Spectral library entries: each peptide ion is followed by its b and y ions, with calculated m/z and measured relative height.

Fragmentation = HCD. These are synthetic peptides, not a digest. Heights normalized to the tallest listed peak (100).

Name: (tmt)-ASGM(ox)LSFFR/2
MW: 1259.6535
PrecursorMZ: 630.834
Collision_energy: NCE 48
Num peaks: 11
175.1190 100 y1+
301.2073 41 b1+
322.1874 14 y2+
388.2393 21 b2+
445.2608 56 b3+
469.2558 26 y3+
556.2878 14 y4+
592.2962 14 b4+
669.3719 11 y5+
705.3802 2 b5+
792.4123 2 b6+

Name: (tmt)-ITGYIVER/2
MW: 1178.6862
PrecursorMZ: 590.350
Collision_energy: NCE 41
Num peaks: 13
175.1190 96 y1+
304.1616 9 y2+
343.2543 26 b1+
403.2299 6 y3+
444.3019 11 b2+
501.3234 44 b3+
516.3140 5 y4+
664.3867 100 b4+
679.3774 3 y5+
736.3988 12 y6+
777.4708 50 b5+
837.4465 32 y7+
876.5392 10 b6+

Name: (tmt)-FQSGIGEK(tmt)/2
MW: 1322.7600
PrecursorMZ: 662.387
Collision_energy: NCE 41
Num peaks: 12
376.2757 81 y1+
377.2386 100 b1+
505.2972 72 b2+
562.3398 91 y3+
592.3292 37 b3+
649.3507 74 b4+
675.4238 17 y4+
732.4453 36 y5+
762.4348 24 b5+
819.4562 57 b6+
947.5359 20 y7+
948.4988 22 b7+

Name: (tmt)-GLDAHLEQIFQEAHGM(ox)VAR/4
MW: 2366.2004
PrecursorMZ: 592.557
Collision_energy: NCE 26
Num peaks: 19
343.6738 9 y6++
362.2030 36 b5++
379.1923 9 y7++
418.7450 9 b6++
483.2663 18 b7++
515.3027 45 b3+
547.2956 18 b8++
549.2814 18 y5+
581.2771 9 y10++
586.3398 18 b4+
603.8376 18 b9++
606.9827 9 b14+++
618.3090 100 y16+++
637.8192 9 y11++
686.3403 9 y6+
701.8484 18 y12++
766.3698 27 y13++
805.9224 18 b12++
822.9117 27 y14++

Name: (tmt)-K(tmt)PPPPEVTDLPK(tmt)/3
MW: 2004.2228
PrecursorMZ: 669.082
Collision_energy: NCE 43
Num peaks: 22
237.1679 5 y2++
294.2177 32 b1++
342.7441 51 b2++
376.2757 32 y1+
391.2704 14 b3++
439.7968 3 b4++
473.3285 100 y2+
552.8445 21 b6++
586.4125 25 y3+
587.4281 46 b1+
602.3787 3 b7++
612.8555 9 y9++
661.3819 2 y10++
684.4809 3 b2+
701.4395 6 y4+
709.9083 1 y11++
710.4160 4 b9++
802.4872 7 y5+
901.5556 3 y6+
1030.5981 1 y7+
1127.6510 3 y8+
1224.7037 2 y9+

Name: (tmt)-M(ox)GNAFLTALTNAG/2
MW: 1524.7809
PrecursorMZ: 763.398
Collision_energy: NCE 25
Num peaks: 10
261.1194 39 y3+
362.1670 35 y4+
475.2511 13 y5+
619.3071 22 b4+
766.3755 48 b5+
879.4596 87 b6+
980.5073 70 b7+
1051.5444 100 b8+
1164.6284 83 b9+
1265.6761 26 b10+

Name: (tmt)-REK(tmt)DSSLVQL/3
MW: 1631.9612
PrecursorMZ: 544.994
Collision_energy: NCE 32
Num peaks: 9
132.1019 16 y1+
260.1605 18 y2+
359.2289 3 y3+
494.3030 52 b4++
537.8190 3 b5++
581.3350 11 b6++
637.8771 80 b7++
687.4113 100 b8++
751.4406 34 b9++